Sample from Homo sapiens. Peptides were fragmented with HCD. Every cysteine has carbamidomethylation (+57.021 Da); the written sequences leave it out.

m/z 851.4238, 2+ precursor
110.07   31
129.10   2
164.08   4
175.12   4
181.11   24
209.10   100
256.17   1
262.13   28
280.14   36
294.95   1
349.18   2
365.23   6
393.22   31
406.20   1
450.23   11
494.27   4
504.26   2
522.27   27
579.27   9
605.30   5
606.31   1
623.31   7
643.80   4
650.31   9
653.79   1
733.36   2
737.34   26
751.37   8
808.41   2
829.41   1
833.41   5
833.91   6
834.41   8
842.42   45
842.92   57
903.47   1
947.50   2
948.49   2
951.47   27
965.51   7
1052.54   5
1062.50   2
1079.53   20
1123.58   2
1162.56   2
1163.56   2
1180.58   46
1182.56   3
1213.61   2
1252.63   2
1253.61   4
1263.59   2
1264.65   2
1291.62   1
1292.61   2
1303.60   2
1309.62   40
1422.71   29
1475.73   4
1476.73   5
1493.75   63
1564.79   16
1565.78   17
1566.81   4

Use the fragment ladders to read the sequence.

A precursor at m/z 851.4238 with charge 2+ means a neutral mass of 1700.833 Da.

Series: y; read from: C-terminus; start: water plus a proton (19.018):
y1 175.12: +156.10 = R
y3 349.18: +174.06 = a gap consistent with S + S
y4 450.23: +101.05 = T
y5 579.27: +129.04 = E
y6 650.31: +71.04 = A
y7 737.34: +87.03 = S
y9 951.47: +214.13 = tentatively L/I + T, order unknown
y10 1079.53: +128.06 = Q
y11 1180.58: +101.05 = T
y12 1309.62: +129.04 = E
y13 1422.71: +113.09 = L/I
y14 1493.75: +71.04 = A
y15 1564.79: +71.04 = A
What remains between the final y ion and the whole peptide (MH+)? 137.05 = H

b ions, from the N-terminus, starting at a proton (1.007):
b2 209.10: +208.09 = tentatively A + H, order unknown
b3 280.14: +71.04 = A
b4 393.22: +113.08 = L/I
b5 522.27: +129.05 = E
b6 623.31: +101.04 = T
b7 751.37: +128.06 = Q
b9 965.51: +214.14 = tentatively L/I + T, order unknown
b10 1052.54: +87.03 = S
b11 1123.58: +71.04 = A
b12 1252.63: +129.05 = E

Reading, N- to C-terminus: HAALETQ(214.14 Da)SAET(174.06 Da)R (unresolved stretches are given as masses). I and L are not distinguished.

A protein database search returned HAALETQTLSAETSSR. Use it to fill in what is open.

Gap 214.14 -> TL (214.132)
Gap 174.06 -> SS (174.064)
Calculated mass 1700.833 Da; observed 1700.833 Da.

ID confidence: secure, 99%
Interpreted peaks:
ion	m/z
y1+	175.12
y3+	349.18
y4+	450.23
y5+	579.27
y6+	650.31
y7+	737.34
y9+	951.47
y10+	1079.53
y11+	1180.58
y12+	1309.62
y13+	1422.71
y14+	1493.75
y15+	1564.79
b2+	209.10
b3+	280.14
b4+	393.22
b5+	522.27
b6+	623.31
b7+	751.37
b9+	965.51
b10+	1052.54
b11+	1123.58
b12+	1252.63
y10-NH3+	1062.50
y11-H2O+	1162.56
y11-NH3+	1163.56
y12-H2O+	1291.62
y14-H2O+	1475.73
y14-NH3+	1476.73
b3-H2O+	262.13
b5-H2O+	504.26
b6-H2O+	605.30
b7-H2O+	733.36
b8-H2O+	834.41
b9-H2O+	947.50
b9-NH3+	948.49
a2+	181.11
a4+	365.23
a5+	494.27
precursor-H2O++	842.42
precursor-NH3++	842.92
internal-AAL	256.17
imm(H)	110.07
y12-H2O+ isotope	1292.61
y15+ isotope	1565.78